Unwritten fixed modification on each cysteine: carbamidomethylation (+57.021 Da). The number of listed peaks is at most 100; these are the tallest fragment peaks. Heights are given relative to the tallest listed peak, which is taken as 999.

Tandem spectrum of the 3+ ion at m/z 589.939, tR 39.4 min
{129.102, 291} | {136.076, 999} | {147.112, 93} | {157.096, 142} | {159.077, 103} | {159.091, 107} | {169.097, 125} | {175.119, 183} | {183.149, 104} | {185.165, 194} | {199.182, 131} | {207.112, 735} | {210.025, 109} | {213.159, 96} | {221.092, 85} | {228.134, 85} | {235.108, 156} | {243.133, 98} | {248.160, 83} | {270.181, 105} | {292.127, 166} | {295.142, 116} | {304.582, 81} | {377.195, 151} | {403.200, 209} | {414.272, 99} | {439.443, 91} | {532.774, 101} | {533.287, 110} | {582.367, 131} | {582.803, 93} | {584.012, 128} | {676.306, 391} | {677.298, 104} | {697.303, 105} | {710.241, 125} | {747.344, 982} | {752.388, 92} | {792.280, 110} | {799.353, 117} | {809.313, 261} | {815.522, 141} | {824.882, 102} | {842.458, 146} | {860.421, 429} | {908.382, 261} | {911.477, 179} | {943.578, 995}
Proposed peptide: GEM(ox)NFDVVIASPDAMR - confident
PTMs: oxidation on M3; Explained intensity: 31%; Bonds covered: 8 of 15; Measured neutral mass: 1766.795 Da; Order taken from the database: G1-D6, P12-D13, A14-M15
Fragment annotation:
175.119	y1
377.195	y3
295.142	y5²⁺
676.306	y6
747.344	y7
860.421	y8
710.241	b6
809.313	b7
908.382	b8
792.280	b7-NH3
159.077	a2

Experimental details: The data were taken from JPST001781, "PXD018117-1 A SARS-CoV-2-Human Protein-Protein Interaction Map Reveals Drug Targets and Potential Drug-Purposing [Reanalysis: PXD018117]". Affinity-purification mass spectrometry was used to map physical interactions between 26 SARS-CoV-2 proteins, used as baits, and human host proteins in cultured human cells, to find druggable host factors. Digestion was done with trypsin. The data come from Q Exactive Plus.